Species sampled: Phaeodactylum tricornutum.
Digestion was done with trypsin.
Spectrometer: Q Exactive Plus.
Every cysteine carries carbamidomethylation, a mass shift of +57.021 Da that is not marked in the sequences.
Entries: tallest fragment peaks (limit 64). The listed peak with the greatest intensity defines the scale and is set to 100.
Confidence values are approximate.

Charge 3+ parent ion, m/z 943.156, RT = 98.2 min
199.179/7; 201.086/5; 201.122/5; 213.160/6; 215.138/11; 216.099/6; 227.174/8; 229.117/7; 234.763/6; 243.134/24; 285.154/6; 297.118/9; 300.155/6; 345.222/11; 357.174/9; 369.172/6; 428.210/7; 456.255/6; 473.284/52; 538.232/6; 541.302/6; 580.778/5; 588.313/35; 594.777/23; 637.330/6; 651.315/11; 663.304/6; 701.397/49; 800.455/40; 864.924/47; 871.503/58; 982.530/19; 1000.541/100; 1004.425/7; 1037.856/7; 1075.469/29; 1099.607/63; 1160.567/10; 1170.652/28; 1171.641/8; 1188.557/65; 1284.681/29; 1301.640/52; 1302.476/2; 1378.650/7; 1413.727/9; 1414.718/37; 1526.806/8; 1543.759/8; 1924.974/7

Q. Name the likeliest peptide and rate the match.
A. YDLDRPDEALLLENAVEAVLDQGLR (99%)

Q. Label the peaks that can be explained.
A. 199.179 int(LL-CO), 201.086 int(EA), 201.122 int(DL-CO), 213.160 int(VL), 215.138 int(LE-CO), 227.174 int(LL), 229.117 int(DL), 243.134 int(LE), 285.154 int(NAV), 300.155 int(AVE), 345.222 y3, 357.174 int(LEN), 428.210 int(LENA), 456.255 y4-NH3, 473.284 y4, 538.232 b9²⁺, 541.302 y10-H2O²⁺, 588.313 y5, 594.777 b10²⁺, 651.315 b11²⁺, 663.304 b5, 701.397 y6, 800.455 y7, 864.924 b15²⁺, 871.503 y8, 982.530 y9-H2O, 1000.541 y9, 1004.425 b8, 1075.469 b9, 1099.607 y10, 1170.652 y11, 1188.557 b10, 1284.681 y12, 1301.640 b11, 1413.727 y13, 1414.718 b12, 1526.806 y14, 1543.759 b13

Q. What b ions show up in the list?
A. b5, b8, b9, b10, b11, b12, b13 and b15.

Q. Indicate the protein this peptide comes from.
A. 3-isopropylmalate dehydrogenase (IPMDH, B7G1X8), residues 352 to 376.